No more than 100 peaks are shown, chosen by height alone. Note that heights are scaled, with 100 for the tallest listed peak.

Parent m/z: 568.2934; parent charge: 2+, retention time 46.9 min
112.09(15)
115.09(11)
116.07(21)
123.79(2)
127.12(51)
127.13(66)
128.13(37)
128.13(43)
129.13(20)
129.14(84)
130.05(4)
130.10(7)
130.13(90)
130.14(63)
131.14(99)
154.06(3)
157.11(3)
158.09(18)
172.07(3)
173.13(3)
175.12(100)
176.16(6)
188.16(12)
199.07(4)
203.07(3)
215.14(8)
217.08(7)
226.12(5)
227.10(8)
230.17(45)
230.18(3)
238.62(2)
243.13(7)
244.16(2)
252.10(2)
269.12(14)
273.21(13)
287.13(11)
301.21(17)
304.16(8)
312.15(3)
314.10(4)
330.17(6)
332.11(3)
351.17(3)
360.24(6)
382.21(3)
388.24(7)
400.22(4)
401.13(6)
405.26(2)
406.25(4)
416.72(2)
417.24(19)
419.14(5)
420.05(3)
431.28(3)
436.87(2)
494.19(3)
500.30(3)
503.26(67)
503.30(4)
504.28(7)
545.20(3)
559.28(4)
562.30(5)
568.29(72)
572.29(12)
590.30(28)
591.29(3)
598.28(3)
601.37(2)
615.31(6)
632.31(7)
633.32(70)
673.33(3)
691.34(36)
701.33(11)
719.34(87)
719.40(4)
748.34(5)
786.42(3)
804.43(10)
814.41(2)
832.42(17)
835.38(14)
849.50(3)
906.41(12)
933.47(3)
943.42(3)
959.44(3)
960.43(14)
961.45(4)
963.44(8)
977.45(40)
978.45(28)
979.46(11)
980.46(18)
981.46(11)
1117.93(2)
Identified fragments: 112.09 -> immonium R-NH3 | 127.12 -> reporter ion | 127.13 -> reporter ion | 128.13 -> reporter ion | 128.13 -> reporter ion | 129.13 -> reporter ion | 129.14 -> reporter ion | 130.13 -> reporter ion | 130.14 -> reporter ion | 131.14 -> reporter ion | 157.11 -> y1-H2O | 158.09 -> y1-NH3 | 175.12 -> y1 | 199.07 -> int. SE-H2O | 203.07 -> int. SD | 215.14 -> int. EL-CO | 217.08 -> int. SE | 230.17 -> tag ion | 243.13 -> int. EL | 273.21 -> a1 | 287.13 -> y2-NH3 | 301.21 -> b1 | 304.16 -> y2 | 312.15 -> int. SEL-H2O | 314.10 -> int. DSE-H2O | 330.17 -> int. SEL | 332.11 -> int. DSE | 360.24 -> a2 | 388.24 -> b2 | 400.22 -> y3-NH3 | 417.24 -> y3 | 419.14 -> int. SDSE | 503.26 -> b3 | 559.28 -> prec-H2O(2+) | 562.30 -> a4 | 568.29 -> prec(2+) | 572.29 -> b4-H2O | 590.30 -> b4 | 615.31 -> y5-H2O | 633.32 -> y5 | 691.34 -> a5 | 701.33 -> b5-H2O | 719.34 -> b5 | 748.34 -> y6 | 804.43 -> a6 | 814.41 -> b6-H2O | 832.42 -> b6 | 835.38 -> y7
Best match: (tmt)-ASDSELER
Posterior probability: 99%
Competing matches: n/a
Mods: a TMT 6/10/11-plex tag on the N-terminus
Monoisotopic mass: 1134.5720 Da
Intensity explained: 79%
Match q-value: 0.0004
Protein: Plectin (PLEC, Q15149)
Position in protein: 2038-2045
Species: Homo sapiens
Measured neutral mass: 1134.572 Da

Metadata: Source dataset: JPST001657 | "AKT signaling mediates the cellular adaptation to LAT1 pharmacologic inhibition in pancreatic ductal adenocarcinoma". The origin of the sample is Homo sapiens. Experimental condition: strain: MIA PaCa-2; material: cells. Enzymatic digestion was performed using trypsin. Mass spectrometer used: Q Exactive.